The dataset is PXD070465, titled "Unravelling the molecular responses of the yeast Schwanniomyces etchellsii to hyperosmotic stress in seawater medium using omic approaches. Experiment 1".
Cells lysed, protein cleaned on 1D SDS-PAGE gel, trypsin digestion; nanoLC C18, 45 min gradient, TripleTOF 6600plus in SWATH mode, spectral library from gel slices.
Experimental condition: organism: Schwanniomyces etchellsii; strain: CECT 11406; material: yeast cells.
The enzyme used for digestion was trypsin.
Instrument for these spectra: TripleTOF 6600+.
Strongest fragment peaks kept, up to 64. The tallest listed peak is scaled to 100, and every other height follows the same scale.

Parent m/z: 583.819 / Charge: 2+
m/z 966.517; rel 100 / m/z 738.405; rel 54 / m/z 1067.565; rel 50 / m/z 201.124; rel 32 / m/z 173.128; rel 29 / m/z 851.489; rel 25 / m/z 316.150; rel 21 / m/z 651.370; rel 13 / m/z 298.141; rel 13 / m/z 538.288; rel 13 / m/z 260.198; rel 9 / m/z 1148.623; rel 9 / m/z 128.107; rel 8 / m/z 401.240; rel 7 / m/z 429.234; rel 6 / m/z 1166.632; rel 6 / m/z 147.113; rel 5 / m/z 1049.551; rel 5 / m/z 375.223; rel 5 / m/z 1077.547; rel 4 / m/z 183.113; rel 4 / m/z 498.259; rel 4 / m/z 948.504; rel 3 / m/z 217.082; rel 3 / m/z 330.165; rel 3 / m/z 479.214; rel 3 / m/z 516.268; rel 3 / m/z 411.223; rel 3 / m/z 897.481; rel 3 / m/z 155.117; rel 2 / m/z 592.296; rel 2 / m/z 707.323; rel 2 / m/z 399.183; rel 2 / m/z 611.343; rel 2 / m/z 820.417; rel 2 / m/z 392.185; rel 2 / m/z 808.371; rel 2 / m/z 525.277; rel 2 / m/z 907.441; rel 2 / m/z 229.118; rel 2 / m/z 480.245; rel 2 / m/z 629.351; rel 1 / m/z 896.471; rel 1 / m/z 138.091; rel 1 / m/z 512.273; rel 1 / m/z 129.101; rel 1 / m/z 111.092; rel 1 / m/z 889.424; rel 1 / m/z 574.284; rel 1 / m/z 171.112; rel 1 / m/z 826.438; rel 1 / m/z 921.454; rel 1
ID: VTDLSLYDLK, almost certain, 99%
Intensity explained: 90%
Cleavages seen: 9 of 9
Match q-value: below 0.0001
Assigned peaks: 147.113 y1, 260.198 y2, 375.223 y3, 538.288 y4, 651.370 y5, 738.405 y6, 851.489 y7, 966.517 y8, 1067.565 y9, 201.124 b2, 316.150 b3, 429.234 b4, 516.268 b5, 629.351 b6, 907.441 b8, 129.101 y1-H2O, 948.504 y8-H2O, 1049.551 y9-H2O, 525.277 y9-H2O^2, 183.113 b2-H2O, 298.141 b3-H2O, 411.223 b4-H2O, 498.259 b5-H2O, 611.343 b6-H2O, 889.424 b8-H2O, 173.128 a2, 401.240 a4, 1166.632 p, 217.082 internal TD, 229.118 internal DL, 330.165 internal TDL, 392.185 internal LYD, 479.214 internal SLYD